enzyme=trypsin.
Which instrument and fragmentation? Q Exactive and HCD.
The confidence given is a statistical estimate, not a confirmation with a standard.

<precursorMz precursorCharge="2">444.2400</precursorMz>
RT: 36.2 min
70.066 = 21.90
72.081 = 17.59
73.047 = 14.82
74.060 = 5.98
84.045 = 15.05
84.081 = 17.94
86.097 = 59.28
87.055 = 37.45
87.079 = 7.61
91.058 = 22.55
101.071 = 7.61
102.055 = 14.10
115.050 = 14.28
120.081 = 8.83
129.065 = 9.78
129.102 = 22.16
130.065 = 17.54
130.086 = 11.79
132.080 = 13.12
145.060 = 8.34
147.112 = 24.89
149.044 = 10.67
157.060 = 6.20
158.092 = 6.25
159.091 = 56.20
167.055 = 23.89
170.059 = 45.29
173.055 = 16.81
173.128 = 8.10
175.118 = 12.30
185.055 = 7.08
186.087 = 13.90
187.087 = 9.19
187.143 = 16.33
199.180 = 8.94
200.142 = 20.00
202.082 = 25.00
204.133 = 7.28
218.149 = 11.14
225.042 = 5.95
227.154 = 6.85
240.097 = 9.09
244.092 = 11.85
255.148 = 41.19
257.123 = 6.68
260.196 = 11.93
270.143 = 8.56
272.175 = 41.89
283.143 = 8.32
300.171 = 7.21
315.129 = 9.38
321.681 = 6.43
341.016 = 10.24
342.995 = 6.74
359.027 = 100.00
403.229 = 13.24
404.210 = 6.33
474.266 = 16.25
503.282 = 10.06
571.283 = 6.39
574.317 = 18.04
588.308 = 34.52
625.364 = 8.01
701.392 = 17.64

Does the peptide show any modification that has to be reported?
No, none to report.

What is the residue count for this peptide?
It has 8 residues.

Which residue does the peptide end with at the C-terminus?
Lysine [K].

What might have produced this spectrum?
* WLNAGQAK (very strong)

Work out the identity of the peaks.
147.112 = y1, 218.149 = y2, 403.229 = y4, 474.266 = y5, 588.308 = y6, 701.392 = y7, 300.171 = b2, 129.102 = y1-18, 130.086 = y1-17, 571.283 = y6-17, 272.175 = a2, 257.123 = AGQ internal, 84.045 = Imm-Q-17, 84.081 = Imm-K-17, 86.097 = Imm-L/I, 87.055 = Imm-N, 101.071 = Imm-Q, 159.091 = Imm-W

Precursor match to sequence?
The calculated m/z equals 444.2403; accordingly, the error equals -0.7 ppm.

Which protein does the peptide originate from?
Peptidyl-tRNA hydrolase 2 (PTH2, P34222), residues 137 to 144.

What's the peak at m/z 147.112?
The annotation at m/z 147.112 is y1, which stands for the last residue (K), charge 1+.